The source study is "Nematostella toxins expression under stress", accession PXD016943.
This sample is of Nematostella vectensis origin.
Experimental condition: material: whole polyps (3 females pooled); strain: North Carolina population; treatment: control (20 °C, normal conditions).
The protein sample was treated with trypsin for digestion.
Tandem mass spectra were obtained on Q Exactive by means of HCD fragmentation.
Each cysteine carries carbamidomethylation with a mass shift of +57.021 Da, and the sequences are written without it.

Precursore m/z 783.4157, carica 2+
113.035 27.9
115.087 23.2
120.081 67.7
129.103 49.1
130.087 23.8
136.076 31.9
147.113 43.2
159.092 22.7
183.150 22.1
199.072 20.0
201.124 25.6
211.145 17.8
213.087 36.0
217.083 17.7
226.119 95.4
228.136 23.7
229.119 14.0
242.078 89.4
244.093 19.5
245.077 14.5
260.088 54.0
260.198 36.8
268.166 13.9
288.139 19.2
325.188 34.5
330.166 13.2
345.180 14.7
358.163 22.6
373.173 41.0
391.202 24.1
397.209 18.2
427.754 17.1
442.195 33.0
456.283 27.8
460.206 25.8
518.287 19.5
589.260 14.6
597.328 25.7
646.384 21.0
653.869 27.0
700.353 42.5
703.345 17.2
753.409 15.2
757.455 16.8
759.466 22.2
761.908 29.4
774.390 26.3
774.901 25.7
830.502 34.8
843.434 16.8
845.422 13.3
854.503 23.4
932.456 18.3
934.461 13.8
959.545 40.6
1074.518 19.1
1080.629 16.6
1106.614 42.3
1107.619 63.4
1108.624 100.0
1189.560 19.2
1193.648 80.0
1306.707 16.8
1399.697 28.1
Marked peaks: y1 +K (147.113); y2 +L (260.198); y4 +EE (518.287); y5 +K (646.384); y6 +L (759.466); y7 +A (830.502); y8 +E (959.545); y9 +F (1106.614); y10 +S (1193.648); y10²⁺ (597.328); y11²⁺ +L (653.869); b2 +[Carbamyl]-SE (260.088); b3 +L (373.173); b4 +S (460.206); y1-H2O (129.103); y1-NH3 (130.087); b2-H2O (242.078); b4-H2O (442.195); b5-H2O (589.260); a3 (345.180); parent-NH3²⁺ (774.901); int. LS (201.124); int. ELS (330.166); imm F (120.081)
Possible peptides: {"[Carbamyl]-SELSFEALKEELK": "highly likely, 90%"}
Chemical formula: C69H112N16O25
Theoretical neutral mass: 1564.7985 Da
Error: +11.7 ppm
Explained intensity: 45%
Bonds covered: 10 of 12
Species: Nematostella vectensis
Observed mass: 1564.817 Da
Order not shown by the fragments: S1-E2